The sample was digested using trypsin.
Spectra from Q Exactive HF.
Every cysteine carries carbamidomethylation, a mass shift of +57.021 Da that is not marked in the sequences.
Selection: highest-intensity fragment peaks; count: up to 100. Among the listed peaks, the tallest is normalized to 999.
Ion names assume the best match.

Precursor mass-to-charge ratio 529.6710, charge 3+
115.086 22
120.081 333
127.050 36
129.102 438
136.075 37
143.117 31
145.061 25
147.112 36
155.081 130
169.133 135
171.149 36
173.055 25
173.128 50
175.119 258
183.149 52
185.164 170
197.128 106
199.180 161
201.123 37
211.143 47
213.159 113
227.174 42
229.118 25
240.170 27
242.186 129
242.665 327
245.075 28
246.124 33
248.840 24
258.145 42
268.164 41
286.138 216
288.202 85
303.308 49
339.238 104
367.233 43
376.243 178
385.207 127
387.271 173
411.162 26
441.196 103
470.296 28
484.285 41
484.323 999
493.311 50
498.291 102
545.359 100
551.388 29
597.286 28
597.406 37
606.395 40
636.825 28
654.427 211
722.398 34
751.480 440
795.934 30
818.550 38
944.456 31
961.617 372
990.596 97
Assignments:
  484.32 y4+
  751.48 y7+
  961.62 y9+
  242.67 y4++
  175.12 y1+
  286.14 b3+
  654.43 y6+
  376.24 y7++
  387.27 y3+
  185.16 internal IV-CO
  169.13 internal PV-CO
  155.08 internal PG
  242.19 internal LK
  385.21 b4+
  213.16 internal IV
  197.13 internal PV
  339.24 internal LKP
  498.29 b5+
  545.36 y10++
  990.60 b10+
  288.20 y2+
  183.15 internal PL-CO
  211.14 internal PL
  367.23 internal GLPV
  258.15 a3+
  268.16 internal LPG
  201.12 internal DI-CO
  597.41 y5+
  470.30 a5+
  229.12 internal DI
  145.06 a2+
  173.06 b2+
Candidates, best first: {"GDIVLKPLPGLPVIR": "secure, 99%"}
Calculated mass: 1585.9919 Da | Matched intensity: 73% | Cleavages seen: 12 of 14 | Measured neutral mass: 1585.991 Da | Order not shown by the fragments: G1-D2, P7-L8